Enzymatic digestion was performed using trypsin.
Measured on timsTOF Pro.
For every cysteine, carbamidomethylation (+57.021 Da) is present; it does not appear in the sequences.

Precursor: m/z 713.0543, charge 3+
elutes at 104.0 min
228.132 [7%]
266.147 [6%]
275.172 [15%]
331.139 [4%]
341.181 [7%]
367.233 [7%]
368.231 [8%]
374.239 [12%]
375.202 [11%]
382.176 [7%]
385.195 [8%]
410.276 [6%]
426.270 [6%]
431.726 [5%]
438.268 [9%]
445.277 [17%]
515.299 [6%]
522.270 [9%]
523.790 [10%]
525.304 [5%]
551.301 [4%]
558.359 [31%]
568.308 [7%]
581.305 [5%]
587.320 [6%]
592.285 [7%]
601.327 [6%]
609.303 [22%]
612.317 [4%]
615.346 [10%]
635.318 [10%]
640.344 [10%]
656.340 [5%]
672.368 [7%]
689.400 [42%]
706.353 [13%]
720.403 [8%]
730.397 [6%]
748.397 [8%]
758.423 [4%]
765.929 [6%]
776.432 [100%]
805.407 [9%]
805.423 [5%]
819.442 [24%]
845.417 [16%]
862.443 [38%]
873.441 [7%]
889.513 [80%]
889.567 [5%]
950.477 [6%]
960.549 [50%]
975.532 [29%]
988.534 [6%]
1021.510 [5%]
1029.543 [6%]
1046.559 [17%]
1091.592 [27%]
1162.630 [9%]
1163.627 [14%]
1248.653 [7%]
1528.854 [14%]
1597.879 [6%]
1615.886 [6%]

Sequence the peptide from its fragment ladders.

The precursor at m/z 713.0543 with charge 3+ has a neutral mass of 2136.141 Da.

Reading the y ions from the C-terminus, with water plus a proton (19.018) as the start:
y? 275.172: +256.154 = maybe K + Q; order not shown
y? 374.239: +99.067 = V
y? 445.277: +71.038 = A
y? 558.359: +113.082 = L/I
y? 689.400: +131.041 = M
y? 776.432: +87.032 = S
y? 889.513: +113.081 = L/I
y? 960.549: +71.036 = A
y? 1091.592: +131.043 = M
y? 1162.630: +71.038 = A
y? 1528.854: +366.224 = a gap, not read here
y? 1615.886: +87.032 = S
Between the last y ion and the whole peptide (MH+): 521.26 = a gap, not read here

Beginning at a proton (1.007), read the b ions from the N-terminus:
b2 228.132: +227.125 = maybe A + R, or L/I + N, or Q + V; order not shown
b3 375.202: +147.070 = F
b4 522.270: +147.068 = F
b5 609.303: +87.033 = S
b6 706.353: +97.050 = P
b7 805.423: +99.070 = V
b8 862.443: +57.020 = G
b9 975.532: +113.089 = L/I
b10 1046.559: +71.027 = A

That gives [227.125 Da]FFSPVGLAMALSMLAV[256.154 Da]; these steps do not settle the rest. L is written for L/I.

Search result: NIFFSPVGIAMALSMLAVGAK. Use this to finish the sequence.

227.125: NI, 227.127 by calculation
256.154: GAK, 256.154 by calculation
Its calculated mass is 2136.148 Da, and the precursor gives 2136.141.

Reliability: secure
Peak labels: y3 at 275.172; y4 at 374.239; y5 at 445.277; y6 at 558.359; y7 at 689.400; y8 at 776.432; y9 at 889.513; y10 at 960.549; y11 at 1091.592; y12 at 1162.630; y16 at 1528.854; y17 at 1615.886; b2 at 228.132; b3 at 375.202; b4 at 522.270; b5 at 609.303; b6 at 706.353; b7 at 805.423; b8 at 862.443; b9 at 975.532; b10 at 1046.559; y7-17 at 672.368; y8-18 at 758.423; y17-18 at 1597.879; b8-17 at 845.417; b10-17 at 1029.543; a5 at 581.305; internal SPVG at 341.181; internal PVGI at 367.233; internal FFS at 382.176; internal PVGIA at 438.268